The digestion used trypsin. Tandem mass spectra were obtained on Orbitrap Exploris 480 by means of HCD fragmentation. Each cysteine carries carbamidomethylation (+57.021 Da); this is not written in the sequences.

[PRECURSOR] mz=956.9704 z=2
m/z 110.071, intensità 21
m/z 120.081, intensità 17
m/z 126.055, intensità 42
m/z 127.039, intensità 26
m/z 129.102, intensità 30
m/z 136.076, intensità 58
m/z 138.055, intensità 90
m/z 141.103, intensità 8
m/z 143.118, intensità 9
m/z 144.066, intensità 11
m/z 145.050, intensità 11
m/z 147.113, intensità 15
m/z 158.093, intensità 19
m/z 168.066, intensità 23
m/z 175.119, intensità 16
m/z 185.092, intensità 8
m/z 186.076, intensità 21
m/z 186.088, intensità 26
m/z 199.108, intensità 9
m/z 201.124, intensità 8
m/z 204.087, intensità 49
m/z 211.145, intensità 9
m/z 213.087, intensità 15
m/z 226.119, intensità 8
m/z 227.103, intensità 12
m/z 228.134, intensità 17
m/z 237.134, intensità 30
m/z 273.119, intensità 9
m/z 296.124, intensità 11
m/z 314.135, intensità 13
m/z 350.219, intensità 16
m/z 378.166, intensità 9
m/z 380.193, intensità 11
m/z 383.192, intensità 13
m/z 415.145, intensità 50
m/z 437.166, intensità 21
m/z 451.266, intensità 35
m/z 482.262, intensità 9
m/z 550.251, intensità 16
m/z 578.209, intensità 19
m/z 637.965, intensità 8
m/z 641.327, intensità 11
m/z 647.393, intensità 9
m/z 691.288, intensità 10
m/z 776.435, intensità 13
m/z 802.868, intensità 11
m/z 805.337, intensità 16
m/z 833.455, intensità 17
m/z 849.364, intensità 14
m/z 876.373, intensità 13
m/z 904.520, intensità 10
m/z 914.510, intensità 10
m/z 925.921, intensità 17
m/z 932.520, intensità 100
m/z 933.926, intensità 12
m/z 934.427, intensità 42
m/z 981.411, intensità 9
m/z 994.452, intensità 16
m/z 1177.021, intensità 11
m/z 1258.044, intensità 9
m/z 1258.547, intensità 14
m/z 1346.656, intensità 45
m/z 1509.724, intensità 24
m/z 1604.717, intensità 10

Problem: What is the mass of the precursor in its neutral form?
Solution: From (m/z − 1.00728) × 2 we get 1911.926 Da.

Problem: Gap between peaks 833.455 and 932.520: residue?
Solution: It works out to 99.065, which fits valine (V) (residue mass 99.068).

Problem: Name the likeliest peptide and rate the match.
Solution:
1) VHLTPVEGVPDSDYINAS	secure

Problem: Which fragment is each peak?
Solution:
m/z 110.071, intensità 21 immonium H
m/z 120.081, intensità 17 none
m/z 126.055, intensità 42 none
m/z 127.039, intensità 26 none
m/z 129.102, intensità 30 none
m/z 136.076, intensità 58 immonium Y
m/z 138.055, intensità 90 none
m/z 141.103, intensità 8 none
m/z 143.118, intensità 9 none
m/z 144.066, intensità 11 none
m/z 145.050, intensità 11 none
m/z 147.113, intensità 15 none
m/z 158.093, intensità 19 none
m/z 168.066, intensità 23 none
m/z 175.119, intensità 16 none
m/z 185.092, intensità 8 none
m/z 186.076, intensità 21 none
m/z 186.088, intensità 26 none
m/z 199.108, intensità 9 none
m/z 201.124, intensità 8 none
m/z 204.087, intensità 49 none
m/z 211.145, intensità 9 none
m/z 213.087, intensità 15 none
m/z 226.119, intensità 8 none
m/z 227.103, intensità 12 none
m/z 228.134, intensità 17 none
m/z 237.134, intensità 30 b2
m/z 273.119, intensità 9 y3-H2O
m/z 296.124, intensità 11 none
m/z 314.135, intensità 13 none
m/z 350.219, intensità 16 b3
m/z 378.166, intensità 9 none
m/z 380.193, intensità 11 none
m/z 383.192, intensità 13 int PVEG
m/z 415.145, intensità 50 int PDSD
m/z 437.166, intensità 21 none
m/z 451.266, intensità 35 b4
m/z 482.262, intensità 9 int PVEGV
m/z 550.251, intensità 16 y5-NH3
m/z 578.209, intensità 19 int PDSDY
m/z 637.965, intensità 8 none
m/z 641.327, intensità 11 none
m/z 647.393, intensità 9 b6
m/z 691.288, intensità 10 int PDSDYI
m/z 776.435, intensità 13 b7
m/z 802.868, intensità 11 none
m/z 805.337, intensità 16 none
m/z 833.455, intensità 17 b8
m/z 849.364, intensità 14 none
m/z 876.373, intensità 13 none
m/z 904.520, intensità 10 a9
m/z 914.510, intensità 10 b9-H2O
m/z 925.921, intensità 17 none
m/z 932.520, intensità 100 b9
m/z 933.926, intensità 12 none
m/z 934.427, intensità 42 none
m/z 981.411, intensità 9 y9
m/z 994.452, intensità 16 none
m/z 1177.021, intensità 11 none
m/z 1258.044, intensità 9 none
m/z 1258.547, intensità 14 none
m/z 1346.656, intensità 45 b13
m/z 1509.724, intensità 24 b14
m/z 1604.717, intensità 10 none